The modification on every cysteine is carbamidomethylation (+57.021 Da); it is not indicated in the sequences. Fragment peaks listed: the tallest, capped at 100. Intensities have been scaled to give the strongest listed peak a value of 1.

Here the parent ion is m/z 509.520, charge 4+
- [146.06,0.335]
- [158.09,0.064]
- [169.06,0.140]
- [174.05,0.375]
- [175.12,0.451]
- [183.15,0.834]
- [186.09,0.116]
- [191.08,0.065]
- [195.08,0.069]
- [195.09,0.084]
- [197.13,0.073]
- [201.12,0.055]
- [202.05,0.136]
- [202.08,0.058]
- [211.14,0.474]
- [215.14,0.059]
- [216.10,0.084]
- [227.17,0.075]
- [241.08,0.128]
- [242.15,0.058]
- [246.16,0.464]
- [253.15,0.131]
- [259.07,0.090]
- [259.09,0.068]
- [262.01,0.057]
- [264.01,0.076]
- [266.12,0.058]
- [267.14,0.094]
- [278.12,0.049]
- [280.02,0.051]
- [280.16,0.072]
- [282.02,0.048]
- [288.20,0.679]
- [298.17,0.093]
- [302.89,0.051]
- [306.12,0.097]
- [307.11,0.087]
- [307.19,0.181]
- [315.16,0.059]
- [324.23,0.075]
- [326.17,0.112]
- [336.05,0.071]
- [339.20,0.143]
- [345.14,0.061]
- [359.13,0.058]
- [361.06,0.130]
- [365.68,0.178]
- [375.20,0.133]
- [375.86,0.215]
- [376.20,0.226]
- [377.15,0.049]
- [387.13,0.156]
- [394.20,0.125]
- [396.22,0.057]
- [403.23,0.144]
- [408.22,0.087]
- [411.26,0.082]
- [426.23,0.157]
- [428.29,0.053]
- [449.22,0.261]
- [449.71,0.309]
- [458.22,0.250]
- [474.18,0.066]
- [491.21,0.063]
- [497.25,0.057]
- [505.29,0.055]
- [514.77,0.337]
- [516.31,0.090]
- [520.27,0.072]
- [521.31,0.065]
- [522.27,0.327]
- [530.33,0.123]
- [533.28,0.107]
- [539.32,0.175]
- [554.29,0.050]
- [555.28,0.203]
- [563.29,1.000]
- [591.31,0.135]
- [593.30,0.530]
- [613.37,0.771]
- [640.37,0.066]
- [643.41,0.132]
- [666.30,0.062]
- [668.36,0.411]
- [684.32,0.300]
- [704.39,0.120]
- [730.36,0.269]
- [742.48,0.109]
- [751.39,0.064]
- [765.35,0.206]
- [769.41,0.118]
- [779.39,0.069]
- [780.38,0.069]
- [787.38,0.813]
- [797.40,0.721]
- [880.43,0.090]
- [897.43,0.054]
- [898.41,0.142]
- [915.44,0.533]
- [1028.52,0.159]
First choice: IPLSQEEIPLQGHAFEAR
Est. probability: 99%
Modified residues: none; Elemental formula: C91H143N25O28; Theoretical neutral mass: 2034.0534 Da; Intensity explained: 66%; Protein: Methylcrotonoyl-CoA carboxylase subunit alpha, mitochondrial (Mccc1, Q99MR8); Neutral mass: 2034.051 Da; Order not fixed by the main ion series: I1-P2
Annotated peaks: 158.09 y1-NH3, 175.12 y1, 183.15 a2, 186.09 internal-QG, 195.09 internal-GH, 201.12 internal-LS, 211.14 b2, 216.10 internal-SQ, 241.08 internal-EE-H2O, 242.15 internal-LQ, 246.16 y2, 259.09 internal-EE, 266.12 internal-GHA, 280.16 internal-PLS-H2O, 298.17 internal-PLS, 324.23 b3, 339.20 internal-PLQ, 345.14 internal-SQE, 365.68 y6(2+), 375.20 y3, 375.86 y10(3+), 376.20 y10(3+) isotope, 394.20 y7(2+), 396.22 internal-PLQG, 411.26 b4, 426.23 internal-PLSQ, 449.22 y8-H2O(2+), 449.71 y8-NH3(2+), 458.22 y8(2+), 474.18 internal-SQEE, 514.77 y9(2+), 521.31 b5-H2O, 522.27 y4, 533.28 internal-PLQGH, 539.32 b5, 554.29 y10-H2O(2+), 555.28 internal-PLSQE, 563.29 y10(2+), 593.30 y5, 640.37 a6, 668.36 b6, 684.32 internal-PLSQEE, 730.36 y6, 769.41 a7, 779.39 b7-H2O, 780.38 b7-NH3, 787.38 y7, 797.40 b7, 897.43 y8-H2O, 898.41 y8-NH3, 915.44 y8, 1028.52 y9

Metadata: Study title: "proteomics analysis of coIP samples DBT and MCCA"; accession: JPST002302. Taxon: Mus musculus. Heart lysates in RIPA buffer immunoprecipitated with anti-DBT, anti-MCCA or IgG on protein G beads; tryptic peptides analysed label-free by nanoLC C18 on Q Exactive HF, positive ESI, data-dependent acquisition. The sample: genotype: wild type; treatment: anti-MCCA antibody pull-down. Proteins were subjected to digestion with trypsin. Fragmentation | HCD.